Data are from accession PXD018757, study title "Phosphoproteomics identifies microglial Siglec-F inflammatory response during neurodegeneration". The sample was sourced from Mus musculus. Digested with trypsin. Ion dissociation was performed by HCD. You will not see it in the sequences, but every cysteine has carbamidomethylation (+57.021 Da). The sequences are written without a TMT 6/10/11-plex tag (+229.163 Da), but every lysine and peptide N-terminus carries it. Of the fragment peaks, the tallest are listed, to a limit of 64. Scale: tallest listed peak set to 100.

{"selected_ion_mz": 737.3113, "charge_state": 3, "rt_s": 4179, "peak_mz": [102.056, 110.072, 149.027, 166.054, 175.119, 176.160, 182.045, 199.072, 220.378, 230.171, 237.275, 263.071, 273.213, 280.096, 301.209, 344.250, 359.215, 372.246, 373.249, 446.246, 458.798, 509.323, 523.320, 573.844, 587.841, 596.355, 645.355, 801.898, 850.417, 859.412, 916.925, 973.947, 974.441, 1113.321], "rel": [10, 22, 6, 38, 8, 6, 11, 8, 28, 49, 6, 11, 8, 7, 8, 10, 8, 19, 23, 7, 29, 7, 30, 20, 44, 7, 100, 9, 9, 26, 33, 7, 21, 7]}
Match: ESLKEEDES[Phospho]DDDNM[Oxidation]
Certainty: 99%
PTMs: phosphorylation on S9 and oxidation on M14; Monoisotopic mass: 2208.9023 Da; Intensity explained: 64%; Bonds covered: 8 of 13; Protein: Proteasome subunit alpha type-3 (Psma3, O70435); Residues the ladder does not order: L3-K4, E8-D12
Peak assignments: 166.05 (y1 +M[Oxidation]) | 280.10 (y2 +N) | 359.22 (b1 +E) | 446.25 (b2 +S) | 458.80 (b4^2 +LK) | 523.32 (b5^2 +E) | 587.84 (b6^2 +E) | 645.36 (b7^2 +D) | 263.07 (y2-17) | 801.90 (b10-98^2) | 859.41 (b11-98^2) | 916.93 (b12-98^2) | 973.95 (b13-98^2) | 102.06 (immonium E) | 230.17 (cleaved tag)